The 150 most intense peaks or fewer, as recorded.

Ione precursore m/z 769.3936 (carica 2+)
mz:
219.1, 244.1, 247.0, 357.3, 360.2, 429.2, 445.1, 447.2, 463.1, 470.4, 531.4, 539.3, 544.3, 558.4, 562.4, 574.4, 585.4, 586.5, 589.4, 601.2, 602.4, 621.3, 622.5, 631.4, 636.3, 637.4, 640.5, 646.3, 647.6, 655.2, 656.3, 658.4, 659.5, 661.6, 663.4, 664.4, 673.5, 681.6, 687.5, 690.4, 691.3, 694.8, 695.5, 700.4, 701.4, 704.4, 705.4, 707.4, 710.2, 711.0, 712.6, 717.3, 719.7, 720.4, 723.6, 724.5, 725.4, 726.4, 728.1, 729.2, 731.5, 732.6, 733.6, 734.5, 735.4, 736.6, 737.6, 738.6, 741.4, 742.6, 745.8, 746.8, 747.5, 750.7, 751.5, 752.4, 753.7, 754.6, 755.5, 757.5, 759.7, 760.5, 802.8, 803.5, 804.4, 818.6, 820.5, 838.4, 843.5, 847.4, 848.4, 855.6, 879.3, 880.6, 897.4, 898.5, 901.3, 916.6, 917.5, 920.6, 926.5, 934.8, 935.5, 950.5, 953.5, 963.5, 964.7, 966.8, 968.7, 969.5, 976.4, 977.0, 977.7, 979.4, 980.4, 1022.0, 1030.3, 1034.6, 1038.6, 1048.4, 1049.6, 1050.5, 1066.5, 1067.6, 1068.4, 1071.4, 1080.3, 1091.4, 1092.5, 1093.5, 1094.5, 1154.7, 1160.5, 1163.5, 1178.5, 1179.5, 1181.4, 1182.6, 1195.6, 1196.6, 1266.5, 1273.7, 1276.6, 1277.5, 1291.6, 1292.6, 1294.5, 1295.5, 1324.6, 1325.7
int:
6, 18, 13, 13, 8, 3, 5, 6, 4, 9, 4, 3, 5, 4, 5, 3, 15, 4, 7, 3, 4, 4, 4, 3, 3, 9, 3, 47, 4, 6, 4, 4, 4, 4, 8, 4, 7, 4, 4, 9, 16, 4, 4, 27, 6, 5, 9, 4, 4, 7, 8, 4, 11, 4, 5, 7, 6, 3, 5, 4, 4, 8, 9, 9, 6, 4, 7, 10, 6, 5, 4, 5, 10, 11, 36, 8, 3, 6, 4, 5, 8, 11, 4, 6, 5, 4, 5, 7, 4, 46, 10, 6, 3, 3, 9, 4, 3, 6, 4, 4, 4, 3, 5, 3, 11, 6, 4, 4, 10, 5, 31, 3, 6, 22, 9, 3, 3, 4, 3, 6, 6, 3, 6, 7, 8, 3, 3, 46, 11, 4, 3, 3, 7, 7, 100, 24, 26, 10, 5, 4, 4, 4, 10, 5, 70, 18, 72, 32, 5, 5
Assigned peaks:
y10	1178.5
b11	1294.5
y11	1291.6
y11++	646.3
y9	1091.4
y7	847.4
b11 isotope	1295.5
y8	976.4
y6	700.4
b10	1181.4
y10 isotope	1179.5
y2	244.1
y11 isotope	1292.6
b6	691.3
y5	585.4
y3	357.3
b2	247.0
prec-H2O++	760.5
b8	953.5
y9 isotope	1092.5
b11-H2O	1276.6
y7 isotope	848.4
b10 isotope	1182.6
y11-H2O++	637.4
y4	470.4
b3	360.2
b9	1068.4
b7	838.4
b10-H2O	1163.5
y10-H2O	1160.5
y6 isotope	701.4
b4	447.2
a2	219.1
b5-H2O	544.3
b11-H2O isotope	1277.5
y5 isotope	586.5
b4-H2O	429.2
Leading candidate: VFISDEFDDLLPK, probability 99%
Modifications: none | Elemental formula: C72H108N14O23 | Theoretical neutral mass: 1536.7712 Da | Mass error: +1.0 ppm | Intensity explained: 55% | Bond coverage: 10 of 12 | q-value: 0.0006 | Precursor neutral mass: 1536.773 Da

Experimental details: Enzyme used for proteolysis: trypsin. Fragment spectra were generated by CID and measured on LTQ Orbitrap Velos. Expect fragment mass errors of up to 0.5 m/z.